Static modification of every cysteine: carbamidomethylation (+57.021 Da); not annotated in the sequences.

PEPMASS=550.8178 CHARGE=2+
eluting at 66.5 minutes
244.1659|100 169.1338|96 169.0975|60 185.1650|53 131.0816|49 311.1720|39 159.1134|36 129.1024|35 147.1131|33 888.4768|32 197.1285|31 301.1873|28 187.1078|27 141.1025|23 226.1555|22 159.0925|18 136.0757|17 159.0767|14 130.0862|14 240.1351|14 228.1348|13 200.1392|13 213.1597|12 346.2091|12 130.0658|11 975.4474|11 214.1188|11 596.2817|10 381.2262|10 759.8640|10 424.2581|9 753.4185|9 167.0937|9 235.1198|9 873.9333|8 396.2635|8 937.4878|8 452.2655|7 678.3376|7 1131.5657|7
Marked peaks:
| m/z | ion |
|---|---|
| 185.1650 | a2 |
| 129.1024 | y1-H2O |
| 147.1131 | y1 |
| 888.4768 | y8 |
| 130.0862 | y1-NH3 |
| 213.1597 | b2 |
| 346.2091 | y3 |
| 937.4878 | b9-NH3 |
ID: VLSDLNLAQK (prob. 90%)
Modified residues: none; Chemical formula: C48H85N13O16; Monoisotopic mass: 1099.6237 Da; Precursor mass error: -2.4 ppm; Matched intensity: 21%; Bonds covered: 3 of 9; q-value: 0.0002; From protein: Elongation factor Tu (692807, Q2F6A6); Observed mass: 1099.621 Da; Order not fixed by the main ion series: V1-L2, S3-L7, A8-Q9

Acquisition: Taxon: Bombyx mori. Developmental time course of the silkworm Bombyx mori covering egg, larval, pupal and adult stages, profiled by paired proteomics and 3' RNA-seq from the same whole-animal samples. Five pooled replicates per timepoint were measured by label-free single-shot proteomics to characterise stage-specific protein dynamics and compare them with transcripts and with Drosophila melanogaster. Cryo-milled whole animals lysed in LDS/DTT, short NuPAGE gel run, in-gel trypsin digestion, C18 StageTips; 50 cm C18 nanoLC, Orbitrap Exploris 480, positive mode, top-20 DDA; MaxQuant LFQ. The sample: material: whole animal; time: egg, freshly laid (white); stage: egg. The digesting enzyme was trypsin. Tandem mass spectra were obtained on Orbitrap Exploris 480 by means of HCD fragmentation.